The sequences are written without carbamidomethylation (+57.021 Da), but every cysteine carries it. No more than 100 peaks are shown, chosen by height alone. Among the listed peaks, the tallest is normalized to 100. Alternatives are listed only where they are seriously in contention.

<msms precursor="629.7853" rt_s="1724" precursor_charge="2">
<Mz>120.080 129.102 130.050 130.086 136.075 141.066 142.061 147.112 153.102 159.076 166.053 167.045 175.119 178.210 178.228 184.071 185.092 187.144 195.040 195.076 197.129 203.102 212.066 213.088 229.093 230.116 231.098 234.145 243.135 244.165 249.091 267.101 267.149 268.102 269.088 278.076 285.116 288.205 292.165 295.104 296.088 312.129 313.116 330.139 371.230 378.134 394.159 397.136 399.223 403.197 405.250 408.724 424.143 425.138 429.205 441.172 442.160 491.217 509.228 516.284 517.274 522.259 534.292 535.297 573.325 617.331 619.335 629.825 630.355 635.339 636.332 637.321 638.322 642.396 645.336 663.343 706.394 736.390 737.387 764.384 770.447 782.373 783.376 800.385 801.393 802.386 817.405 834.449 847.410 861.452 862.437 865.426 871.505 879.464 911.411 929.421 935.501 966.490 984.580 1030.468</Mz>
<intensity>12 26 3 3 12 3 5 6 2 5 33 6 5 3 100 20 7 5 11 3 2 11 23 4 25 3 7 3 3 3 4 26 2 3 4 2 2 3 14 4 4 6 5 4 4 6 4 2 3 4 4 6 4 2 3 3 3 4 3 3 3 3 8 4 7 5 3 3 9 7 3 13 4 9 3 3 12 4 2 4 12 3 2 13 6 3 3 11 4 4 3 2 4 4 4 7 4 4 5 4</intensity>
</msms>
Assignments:
  166.053 y1
  267.101 y2
  229.093 b2
  212.066 b2-NH3
  800.385 y6
  637.321 y5
  136.075 Y immonium
  203.102 y2-CH4SO
  534.292 int(EYKL)
  929.421 y7
  573.325 y5-CH4SO
  378.134 y3-H2O
  801.393 y6 iso1
  312.129 b3-H2O
  313.116 b3-NH3
  1030.468 y8
  249.091 y2-H2O
  330.139 b3
  736.390 y6-CH4SO
  911.411 y7-H2O
  394.159 int(TEY)
  371.230 int(KLE)
  535.297 int(EYKL) iso1
  491.217 y4-H2O
  638.322 y5 iso1
  405.250 int(YKL)
  268.102 y2 iso1
  442.160 b4-NH3
  509.228 y4
  441.172 b4-H2O
  782.373 y6-H2O
  522.259 int(TEYK)
  783.376 y6-H2O iso1
  737.387 y6-CH4SO iso1
  865.426 y7-CH4SO
Best candidate: NNTEYKLETM[+15.9949]
Match confidence: 99%
Molecular formula: C52H83N13O21S; Mass error: +1.1 ppm; Specificity: one end was not made by the enzyme; Residues whose order the peaks leave open: L7-E8

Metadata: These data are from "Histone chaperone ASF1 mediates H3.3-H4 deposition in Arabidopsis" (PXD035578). The material is from Arabidopsis thaliana. Experimental condition: strain: Col-0; method: IP-MS, 140 min gradient, Orbitrap. Peptides were produced with trypsin as the protease. MS/MS fragmentation: HCD.